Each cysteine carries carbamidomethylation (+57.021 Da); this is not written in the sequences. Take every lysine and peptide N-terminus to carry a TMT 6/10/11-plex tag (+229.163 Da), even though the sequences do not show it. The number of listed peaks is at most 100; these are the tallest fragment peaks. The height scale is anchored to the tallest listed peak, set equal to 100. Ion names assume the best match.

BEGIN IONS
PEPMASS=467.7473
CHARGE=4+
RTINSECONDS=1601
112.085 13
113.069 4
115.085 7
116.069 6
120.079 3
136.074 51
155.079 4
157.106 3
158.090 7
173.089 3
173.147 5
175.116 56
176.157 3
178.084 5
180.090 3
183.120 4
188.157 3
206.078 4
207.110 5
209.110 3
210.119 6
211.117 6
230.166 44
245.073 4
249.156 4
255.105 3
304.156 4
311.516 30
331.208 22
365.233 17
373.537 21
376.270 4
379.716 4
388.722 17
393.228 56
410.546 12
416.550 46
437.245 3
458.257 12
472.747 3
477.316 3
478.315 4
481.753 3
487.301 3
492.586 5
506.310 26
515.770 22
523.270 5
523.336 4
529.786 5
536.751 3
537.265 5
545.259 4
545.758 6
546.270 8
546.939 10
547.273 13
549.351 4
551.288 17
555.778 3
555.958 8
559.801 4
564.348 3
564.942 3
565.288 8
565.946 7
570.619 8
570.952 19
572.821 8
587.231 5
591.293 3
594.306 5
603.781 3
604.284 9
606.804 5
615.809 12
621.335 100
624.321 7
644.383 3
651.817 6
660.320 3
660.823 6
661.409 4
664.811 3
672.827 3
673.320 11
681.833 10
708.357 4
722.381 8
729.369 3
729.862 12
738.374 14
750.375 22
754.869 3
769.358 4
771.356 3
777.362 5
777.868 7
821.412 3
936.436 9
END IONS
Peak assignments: 112.085 (imm. R-17), 136.074 (imm. Y), 157.106 (y1-18), 158.090 (y1-17), 175.116 (y1), 230.166 (whole tag), 245.073 (DE internal), 304.156 (y2), 311.516 (y5^3), 331.208 (y3^2), 365.233 (a1), 373.537 (y7^3), 379.716 (y4-18^2), 388.722 (y4^2), 393.228 (b1), 416.550 (y8^3), 458.257 (y5-17^2), 478.315 (a2), 487.301 (KE internal), 492.586 (y10^3), 506.310 (b2), 515.770 (y6-17^2), 551.288 (y7-17^2), 559.801 (y7^2), 565.288 (b10^3), 604.284 (b8^2), 615.809 (y8-17^2), 621.335 (b3), 624.321 (y8^2), 644.383 (y3-17), 661.409 (y3), 672.827 (y9-18^2), 673.320 (y9-17^2), 681.833 (y9^2), 722.381 (a4), 729.369 (y10-18^2), 729.862 (y10-17^2), 738.374 (y10^2), 750.375 (b4), 821.412 (b5), 936.436 (b6)
Sequence: YLDEADRDKER, probability 99%
Precursor mass error: -12.8 ppm
Matched intensity: 71%
Cleavages seen: 10 of 10
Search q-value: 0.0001
Species: Mus musculus
Neutral mass: 1866.960 Da
Order not shown by the fragments: none

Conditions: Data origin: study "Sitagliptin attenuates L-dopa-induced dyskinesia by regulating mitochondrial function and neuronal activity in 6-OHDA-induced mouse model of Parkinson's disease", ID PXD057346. Biological source: Mus musculus. Conditions of this sample: run type: fraction series; material: striatum; mixed conditions: vehicle + L-dopa and sitagliptin + L-dopa; fraction: fraction 01. Peptides were generated by digestion with trypsin. The instrument in this experiment was Orbitrap Exploris 240; ions were fragmented by HCD.